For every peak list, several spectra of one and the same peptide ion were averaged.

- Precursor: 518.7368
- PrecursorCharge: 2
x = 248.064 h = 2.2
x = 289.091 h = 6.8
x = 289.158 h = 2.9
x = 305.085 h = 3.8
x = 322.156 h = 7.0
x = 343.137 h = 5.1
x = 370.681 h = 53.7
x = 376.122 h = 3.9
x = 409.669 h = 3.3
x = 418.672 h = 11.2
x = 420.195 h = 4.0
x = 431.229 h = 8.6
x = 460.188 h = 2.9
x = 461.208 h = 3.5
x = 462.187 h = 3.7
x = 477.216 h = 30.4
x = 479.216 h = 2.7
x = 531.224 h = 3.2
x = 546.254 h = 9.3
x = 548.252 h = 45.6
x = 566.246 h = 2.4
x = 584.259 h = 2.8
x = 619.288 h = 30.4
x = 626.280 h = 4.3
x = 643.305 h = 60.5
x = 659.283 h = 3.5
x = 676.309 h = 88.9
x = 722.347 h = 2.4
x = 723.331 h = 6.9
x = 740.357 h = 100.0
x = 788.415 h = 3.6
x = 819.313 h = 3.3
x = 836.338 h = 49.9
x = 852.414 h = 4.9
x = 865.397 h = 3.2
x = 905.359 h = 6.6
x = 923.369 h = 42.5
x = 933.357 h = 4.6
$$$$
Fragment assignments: internal-SC(+57.02) (248.064), internal-C(+57.02)GA (289.091), y2 (289.158), internal-SC(+57.02)G (305.085), b3-H2O (343.137), internal-SC(+57.02)GA (376.122), y8²⁺ (418.672), y3 (420.195), y4-NH3 (460.188), y9²⁺ (462.187), y4 (477.216), y5-NH3 (531.224), y5 (548.252), y6 (619.288), y7-NH3 (659.283), y7 (676.309), y8-NH3 (819.313), y8 (836.338), y9-H2O (905.359), y9 (923.369)
Candidates, best first:
1. LSC(+57.02)GAAGMNR: 0.99
Modified residues: carbamidomethylation on C3 | Calculated monoisotopic mass: 1035.4590 Da | Residues whose order the peaks leave open: N9-R10

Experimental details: Sample: Zea mays. Tandem mass spectra were obtained by CID.